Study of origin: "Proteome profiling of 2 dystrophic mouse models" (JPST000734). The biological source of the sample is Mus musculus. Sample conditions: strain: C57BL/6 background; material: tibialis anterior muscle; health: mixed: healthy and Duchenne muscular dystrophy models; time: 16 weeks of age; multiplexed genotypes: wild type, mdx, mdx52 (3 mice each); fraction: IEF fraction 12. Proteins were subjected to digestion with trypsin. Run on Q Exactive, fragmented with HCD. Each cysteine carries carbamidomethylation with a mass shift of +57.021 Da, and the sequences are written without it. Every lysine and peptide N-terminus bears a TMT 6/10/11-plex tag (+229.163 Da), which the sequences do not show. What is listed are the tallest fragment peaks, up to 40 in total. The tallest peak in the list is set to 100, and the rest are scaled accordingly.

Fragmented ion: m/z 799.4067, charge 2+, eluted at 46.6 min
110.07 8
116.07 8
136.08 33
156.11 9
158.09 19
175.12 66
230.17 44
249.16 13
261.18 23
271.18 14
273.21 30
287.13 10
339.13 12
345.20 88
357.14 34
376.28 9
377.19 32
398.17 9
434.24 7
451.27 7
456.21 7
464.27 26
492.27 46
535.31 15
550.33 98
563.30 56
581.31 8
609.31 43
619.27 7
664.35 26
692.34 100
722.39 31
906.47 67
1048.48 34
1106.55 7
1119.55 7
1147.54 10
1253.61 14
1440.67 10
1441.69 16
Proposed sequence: N[Deamidated]FAEPGSDVYLR [99%]
Modified residues: deamidation on N1
Elemental formula: C69[13C]4H109N16[15N]O23
Error: +0.1 ppm
Share of listed intensity explained: 75%
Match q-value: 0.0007
From protein: Glycogen debranching enzyme (Agl, F8VPN4)
Position in protein: 470-481
Taxon: Mus musculus
Observed mass: 1596.799 Da
Order not fixed by the main ion series: P5-D8, Y10-L11
Annotation:
  136.08 imm. Y
  158.09 y1-NH3
  175.12 y1
  230.17 intact tag
  271.18 y2-NH3
  345.20 b1
  357.14 int. PGSD
  434.24 y3-NH3
  451.27 y3
  456.21 int. PGSDV
  464.27 a2
  492.27 b2
  535.31 a3
  550.33 y4
  563.30 b3
  619.27 int. PGSDVY
  664.35 a4
  692.34 b4
  906.47 y8
  1048.48 b8
  1106.55 y10
  1119.55 a9
  1147.54 b9
  1253.61 y11